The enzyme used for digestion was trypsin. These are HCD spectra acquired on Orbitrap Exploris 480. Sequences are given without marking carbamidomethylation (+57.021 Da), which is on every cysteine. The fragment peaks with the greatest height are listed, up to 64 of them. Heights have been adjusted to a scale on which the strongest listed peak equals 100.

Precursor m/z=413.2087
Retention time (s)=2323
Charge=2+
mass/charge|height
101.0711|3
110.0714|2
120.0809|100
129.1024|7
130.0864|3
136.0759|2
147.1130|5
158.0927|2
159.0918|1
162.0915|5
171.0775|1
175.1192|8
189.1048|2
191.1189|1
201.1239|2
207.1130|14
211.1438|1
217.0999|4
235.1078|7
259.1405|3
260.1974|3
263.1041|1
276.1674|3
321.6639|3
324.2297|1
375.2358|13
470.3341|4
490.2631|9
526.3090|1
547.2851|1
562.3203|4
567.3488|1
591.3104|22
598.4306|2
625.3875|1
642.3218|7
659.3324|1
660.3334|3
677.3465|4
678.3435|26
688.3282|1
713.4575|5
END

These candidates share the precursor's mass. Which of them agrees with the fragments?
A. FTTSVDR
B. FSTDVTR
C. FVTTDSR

B.

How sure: 0.99
What each peak is:
- 120.0809: immonium F
- 158.0927: y1-NH3
- 175.1192: y1
- 201.1239: VT internal
- 207.1130: a2
- 217.0999: b2-H2O
- 235.1078: b2
- 259.1405: y2-NH3
- 276.1674: y2
- 375.2358: y3
- 490.2631: y4
- 591.3104: y5
- 660.3334: y6-H2O
- 678.3435: y6
Further peaks fit a co-eluting peptide: IDKPILK, charge 2, m/z 413.77; its peaks: y1 147.1130, y2 260.1974, y4 470.3341, b5 567.3488, y5 598.4306, y6 713.4575